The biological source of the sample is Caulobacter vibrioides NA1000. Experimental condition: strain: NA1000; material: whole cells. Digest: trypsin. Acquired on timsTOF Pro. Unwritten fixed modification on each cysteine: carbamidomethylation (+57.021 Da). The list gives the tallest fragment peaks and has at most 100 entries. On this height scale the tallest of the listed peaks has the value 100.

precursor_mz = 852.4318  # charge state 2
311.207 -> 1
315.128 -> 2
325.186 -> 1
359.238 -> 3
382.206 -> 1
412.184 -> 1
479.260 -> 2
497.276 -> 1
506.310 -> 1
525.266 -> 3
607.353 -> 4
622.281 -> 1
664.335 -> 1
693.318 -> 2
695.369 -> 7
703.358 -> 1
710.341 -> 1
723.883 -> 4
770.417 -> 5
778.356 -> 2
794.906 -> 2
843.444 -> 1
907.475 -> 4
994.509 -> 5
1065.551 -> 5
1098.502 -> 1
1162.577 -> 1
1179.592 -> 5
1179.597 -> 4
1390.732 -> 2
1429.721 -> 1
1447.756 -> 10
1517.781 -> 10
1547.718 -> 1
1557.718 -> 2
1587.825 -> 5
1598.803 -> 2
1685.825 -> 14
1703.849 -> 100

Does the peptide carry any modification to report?
No, none.

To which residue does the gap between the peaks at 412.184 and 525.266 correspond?
Taking the difference yields 113.082, in agreement with leucine or isoleucine (L/I), residue mass 113.084.

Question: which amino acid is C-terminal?
Arginine (R).

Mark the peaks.
359.238: y(3) +AIR; 506.310: y(4) +F; 607.353: y(5) +T; 770.417: y(6) +Y; 907.475: y(7) +H; 994.509: y(8) +S; 1065.551: y(9) +A; 1179.592: y(10) +N; 695.369: y(12)++ +PI; 723.883: y(13)++ +G; 1517.781: y(14) +A; 794.906: y(15)++ +A; 315.128: b(4); 412.184: b(5) +P; 525.266: b(6) +I; 710.341: b(8) +NA; 1162.577: y(10)-NH3; 1429.721: y(13)-NH3; 622.281: b(7)-NH3; 693.318: b(8)-NH3; 1703.849: parent; 325.186: internal-PIN; 382.206: internal-GPIN

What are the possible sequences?
DAAGPINASHYTFAIR
Reliability: 0.99
Other contenders: none in contention

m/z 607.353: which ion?
The signal at m/z 607.353 is annotated y(5): the last 5 residues (TFAIR), charge 1+.

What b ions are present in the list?
b4, b5, b6 and b8.

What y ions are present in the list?
y3, y4, y5, y6, y7, y8, y9, y10, y12, y13, y14 and y15.

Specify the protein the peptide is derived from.
Conserved hypothetical membrane protein (CCNA_00416, A0A0H3C5A2), residues 46 to 61.